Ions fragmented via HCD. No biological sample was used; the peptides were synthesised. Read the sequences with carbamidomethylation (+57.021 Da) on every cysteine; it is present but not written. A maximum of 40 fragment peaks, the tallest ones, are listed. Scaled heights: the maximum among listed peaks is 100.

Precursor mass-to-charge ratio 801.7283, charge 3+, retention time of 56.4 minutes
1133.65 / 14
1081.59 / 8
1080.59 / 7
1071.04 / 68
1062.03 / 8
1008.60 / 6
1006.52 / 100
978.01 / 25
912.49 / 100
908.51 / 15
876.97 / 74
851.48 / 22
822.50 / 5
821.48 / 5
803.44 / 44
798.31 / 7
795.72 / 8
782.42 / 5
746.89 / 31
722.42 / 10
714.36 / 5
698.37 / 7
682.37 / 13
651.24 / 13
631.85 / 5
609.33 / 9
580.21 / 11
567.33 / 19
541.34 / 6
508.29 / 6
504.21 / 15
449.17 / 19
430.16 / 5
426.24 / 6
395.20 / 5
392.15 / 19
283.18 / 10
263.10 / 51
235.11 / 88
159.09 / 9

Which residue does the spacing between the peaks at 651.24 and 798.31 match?
The match is phenylalanine (F): gap 147.07, residue mass 147.07.

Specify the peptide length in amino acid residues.
21 amino acid residues.

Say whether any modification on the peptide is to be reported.
None.

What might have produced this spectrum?
DFEGMAFLETEPGKPFVSVFR
Assignment confidence: very strong, 99%

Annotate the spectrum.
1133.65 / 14 y10
1081.59 / 8 unknown
1080.59 / 7 unknown
1071.04 / 68 y19++
1062.03 / 8 y19-H2O++
1008.60 / 6 unknown
1006.52 / 100 y18++
978.01 / 25 y17++
912.49 / 100 y16++
908.51 / 15 unknown
876.97 / 74 y15++
851.48 / 22 y7
822.50 / 5 unknown
821.48 / 5 unknown
803.44 / 44 y14++
798.31 / 7 b7
795.72 / 8 p-H2O+++
782.42 / 5 unknown
746.89 / 31 y13++
722.42 / 10 unknown
714.36 / 5 y19+++
698.37 / 7 unknown
682.37 / 13 y12++
651.24 / 13 b6
631.85 / 5 y11++
609.33 / 9 unknown
580.21 / 11 b5
567.33 / 19 y10++
541.34 / 6 unknown
508.29 / 6 y4
504.21 / 15 unknown
449.17 / 19 b4
430.16 / 5 unknown
426.24 / 6 y7++
395.20 / 5 unknown
392.15 / 19 b3
283.18 / 10 int PGK
263.10 / 51 b2
235.11 / 88 a2
159.09 / 9 unknown